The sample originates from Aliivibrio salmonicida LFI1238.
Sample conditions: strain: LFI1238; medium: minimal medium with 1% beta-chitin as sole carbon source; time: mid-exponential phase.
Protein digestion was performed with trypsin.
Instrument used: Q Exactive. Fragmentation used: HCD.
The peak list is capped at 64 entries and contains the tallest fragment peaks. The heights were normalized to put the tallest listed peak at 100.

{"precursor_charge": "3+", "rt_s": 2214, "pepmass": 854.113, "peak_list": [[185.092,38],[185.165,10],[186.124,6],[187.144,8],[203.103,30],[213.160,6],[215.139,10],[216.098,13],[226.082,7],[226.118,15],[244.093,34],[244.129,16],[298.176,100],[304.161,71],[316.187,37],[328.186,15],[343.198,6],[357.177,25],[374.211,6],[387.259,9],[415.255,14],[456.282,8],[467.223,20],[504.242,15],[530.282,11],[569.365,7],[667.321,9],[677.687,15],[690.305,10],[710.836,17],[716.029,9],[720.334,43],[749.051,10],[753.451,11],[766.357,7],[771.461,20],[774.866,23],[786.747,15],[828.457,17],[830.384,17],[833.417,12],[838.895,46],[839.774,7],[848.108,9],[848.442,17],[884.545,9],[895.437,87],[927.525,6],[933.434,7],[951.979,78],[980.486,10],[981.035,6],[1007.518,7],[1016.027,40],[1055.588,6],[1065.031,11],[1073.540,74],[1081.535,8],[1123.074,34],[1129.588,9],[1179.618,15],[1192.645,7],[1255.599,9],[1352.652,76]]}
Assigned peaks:
- y2 +ER, 304.161
- y4 +AE, 504.242
- y6 +GE, 690.305
- y8 +SR, 933.434
- y8++, 467.223
- y12++, 667.321
- y13++ +S, 710.836
- y14++ +Q, 774.866
- y15++ +Q, 838.895
- y16++ +L, 895.437
- y17++ +L, 951.979
- y18++ +K, 1016.027
- y19++ +D, 1073.540
- y20++ +V, 1123.074
- y20+++, 749.051
- y21++ +L, 1179.618
- y21+++, 786.747
- b2 +TT, 203.103
- b3 +L, 316.187
- b4 +V, 415.255
- b5 +D, 530.282
- b7 +KL, 771.461
- b8 +L, 884.545
- y14-NH3++, 766.357
- y15-NH3++, 830.384
- y18-NH3++, 1007.518
- y19-NH3++, 1065.031
- b2-H2O, 185.092
- b3-H2O, 298.176
- b7-H2O, 753.451
- a4, 387.259
- p-H2O+++, 848.108
- p-NH3+++, 848.442
- LV-CO internal, 185.165
- TL-CO internal, 187.144
- LV internal, 213.160
- TL internal, 215.139
- QS internal, 216.098
- DK internal, 244.129
- LVD internal, 328.186
- VDK internal, 343.198
- LVDK internal, 456.282
Peptide call: TTLVDKLLQQSGTLESRGEAEER
Match confidence: near certain
Modified residues: none
Share of listed intensity explained: 75%
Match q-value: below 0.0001
Neutral mass: 2559.317 Da